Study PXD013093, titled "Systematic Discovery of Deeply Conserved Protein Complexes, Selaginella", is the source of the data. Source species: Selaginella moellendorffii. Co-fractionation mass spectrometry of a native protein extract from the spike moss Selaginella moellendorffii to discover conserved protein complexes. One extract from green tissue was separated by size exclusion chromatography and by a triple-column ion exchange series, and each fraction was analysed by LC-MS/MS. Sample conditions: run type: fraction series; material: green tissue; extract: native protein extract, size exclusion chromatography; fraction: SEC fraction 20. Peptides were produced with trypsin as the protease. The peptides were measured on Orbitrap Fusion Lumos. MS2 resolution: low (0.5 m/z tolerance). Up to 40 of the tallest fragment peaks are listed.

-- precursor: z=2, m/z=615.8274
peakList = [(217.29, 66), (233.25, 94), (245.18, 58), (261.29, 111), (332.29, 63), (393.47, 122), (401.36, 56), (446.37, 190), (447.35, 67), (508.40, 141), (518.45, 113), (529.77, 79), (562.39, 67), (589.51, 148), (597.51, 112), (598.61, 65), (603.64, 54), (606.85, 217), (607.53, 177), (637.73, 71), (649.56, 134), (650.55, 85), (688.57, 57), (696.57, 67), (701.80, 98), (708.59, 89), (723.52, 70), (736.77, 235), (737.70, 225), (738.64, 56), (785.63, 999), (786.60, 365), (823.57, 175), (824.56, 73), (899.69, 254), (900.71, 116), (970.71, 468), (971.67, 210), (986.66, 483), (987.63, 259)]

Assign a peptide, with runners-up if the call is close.
FLANPVADVER (prob. 99%)

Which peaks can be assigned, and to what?
y_4 518.45, y_5 589.51, y_6 688.57, y_7 785.63, y_7++ 393.47, y_8 899.69, y_9 970.71, b_2 261.29, b_3 332.29, b_4 446.37, b_7-NH3 696.57, a_2 233.25, p-H2O++ 606.85, b_4 M+1 447.35, y_7 M+1 786.60, y_8 M+1 900.71, y_9 M+1 971.67

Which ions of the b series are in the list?
b2, b3 and b4.